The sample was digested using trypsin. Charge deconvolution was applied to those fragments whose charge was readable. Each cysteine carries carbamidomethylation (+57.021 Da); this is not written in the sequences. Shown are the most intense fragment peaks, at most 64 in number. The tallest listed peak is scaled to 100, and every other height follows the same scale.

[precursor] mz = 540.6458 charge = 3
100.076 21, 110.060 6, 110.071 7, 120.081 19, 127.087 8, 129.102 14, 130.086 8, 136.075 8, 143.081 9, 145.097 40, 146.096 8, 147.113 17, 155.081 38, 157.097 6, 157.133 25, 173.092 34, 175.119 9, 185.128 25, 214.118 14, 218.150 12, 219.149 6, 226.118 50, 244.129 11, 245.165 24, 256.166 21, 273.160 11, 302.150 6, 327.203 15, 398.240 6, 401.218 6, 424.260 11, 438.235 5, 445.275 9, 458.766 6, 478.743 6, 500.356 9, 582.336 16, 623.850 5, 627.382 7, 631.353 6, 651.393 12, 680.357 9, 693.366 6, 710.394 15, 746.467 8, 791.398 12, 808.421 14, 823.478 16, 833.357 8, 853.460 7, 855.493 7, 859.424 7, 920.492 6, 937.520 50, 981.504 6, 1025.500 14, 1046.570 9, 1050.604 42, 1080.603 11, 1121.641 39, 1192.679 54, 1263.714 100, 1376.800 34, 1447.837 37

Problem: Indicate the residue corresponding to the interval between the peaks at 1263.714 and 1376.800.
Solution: Subtraction gives 113.086, which matches the residue mass of leucine or isoleucine (L/I) (113.084).

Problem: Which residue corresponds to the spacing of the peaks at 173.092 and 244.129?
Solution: The observed gap, 71.037, agrees with the residue mass of alanine (A), 71.037.

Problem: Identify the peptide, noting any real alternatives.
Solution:
* ATALAAALNLQHNLAK (99%)

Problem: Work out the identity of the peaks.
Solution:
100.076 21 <unknown>, 110.060 6 <unknown>, 110.071 7 <H immonium>, 120.081 19 <unknown>, 127.087 8 <unknown>, 129.102 14 <y1-H2O>, 130.086 8 <y1-NH3>, 136.075 8 <unknown>, 143.081 9 <int. AA>, 145.097 40 <a2>, 146.096 8 <unknown>, 147.113 17 <y1>, 155.081 38 <b2-H2O>, 157.097 6 <unknown>, 157.133 25 <int. AL-CO>, 173.092 34 <b2>, 175.119 9 <unknown>, 185.128 25 <int. AL>, 214.118 14 <int. AAA>, 218.150 12 <y2>, 219.149 6 <unknown>, 226.118 50 <b3-H2O>, 244.129 11 <b3>, 245.165 24 <unknown>, 256.166 21 <int. ALA>, 273.160 11 <unknown>, 302.150 6 <unknown>, 327.203 15 <int. ALAA>, 398.240 6 <unknown>, 401.218 6 <unknown>, 424.260 11 <unknown>, 438.235 5 <unknown>, 445.275 9 <y4>, 458.766 6 <unknown>, 478.743 6 <unknown>, 500.356 9 <unknown>, 582.336 16 <y5>, 623.850 5 <y12-NH3^2>, 627.382 7 <unknown>, 631.353 6 <unknown>, 651.393 12 <unknown>, 680.357 9 <unknown>, 693.366 6 <y6-NH3>, 710.394 15 <y6>, 746.467 8 <unknown>, 791.398 12 <unknown>, 808.421 14 <unknown>, 823.478 16 <y7>, 833.357 8 <unknown>, 853.460 7 <unknown>, 855.493 7 <unknown>, 859.424 7 <unknown>, 920.492 6 <y8-NH3>, 937.520 50 <y8>, 981.504 6 <unknown>, 1025.500 14 <unknown>, 1046.570 9 <unknown>, 1050.604 42 <y9>, 1080.603 11 <unknown>, 1121.641 39 <y10>, 1192.679 54 <y11>, 1263.714 100 <y12>, 1376.800 34 <y13>, 1447.837 37 <y14>